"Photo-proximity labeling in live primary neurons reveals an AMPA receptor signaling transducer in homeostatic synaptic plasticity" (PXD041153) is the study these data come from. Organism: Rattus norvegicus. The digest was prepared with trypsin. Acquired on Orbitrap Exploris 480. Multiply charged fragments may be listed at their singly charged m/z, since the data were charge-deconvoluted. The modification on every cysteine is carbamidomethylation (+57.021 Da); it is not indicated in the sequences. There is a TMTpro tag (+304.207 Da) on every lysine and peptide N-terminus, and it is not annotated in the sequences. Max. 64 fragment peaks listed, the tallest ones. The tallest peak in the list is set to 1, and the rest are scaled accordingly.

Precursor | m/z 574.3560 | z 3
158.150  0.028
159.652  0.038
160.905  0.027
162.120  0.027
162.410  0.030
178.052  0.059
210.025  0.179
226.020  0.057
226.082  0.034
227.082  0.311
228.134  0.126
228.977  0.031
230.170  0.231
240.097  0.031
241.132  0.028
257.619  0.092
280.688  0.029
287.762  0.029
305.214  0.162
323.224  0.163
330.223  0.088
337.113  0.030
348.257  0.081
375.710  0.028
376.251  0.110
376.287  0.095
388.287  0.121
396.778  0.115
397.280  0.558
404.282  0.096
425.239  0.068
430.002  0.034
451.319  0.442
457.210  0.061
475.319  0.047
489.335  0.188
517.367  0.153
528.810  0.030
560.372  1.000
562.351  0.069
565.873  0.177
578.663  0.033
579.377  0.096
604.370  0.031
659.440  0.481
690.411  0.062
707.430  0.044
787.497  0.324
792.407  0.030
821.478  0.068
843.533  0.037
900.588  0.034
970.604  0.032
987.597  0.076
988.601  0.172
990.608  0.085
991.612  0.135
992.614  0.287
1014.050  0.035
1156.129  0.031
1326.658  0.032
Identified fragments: 451.319 y1 +K | 579.377 y2 +Q | 707.430 y3 +Q | 821.478 y4 +N | 376.251 b1 +A | 489.335 b2 +L | 560.372 b3 +A | 659.440 b4 +V | 787.497 b5 +Q | 900.588 b6 +L | 562.351 y2-NH3 | 690.411 y3-NH3 | 348.257 a1 | 228.134 int. VQ | 305.214 tag ion
Suggested sequence: ALAVQLNQQK, 99%
Theoretical neutral mass: 1720.0492 Da; Source protein: Dystonin (Dst, A0A8I5ZQD4); Position in protein: 1503-1512; Neutral mass: 1720.046 Da; Order not shown by the fragments: none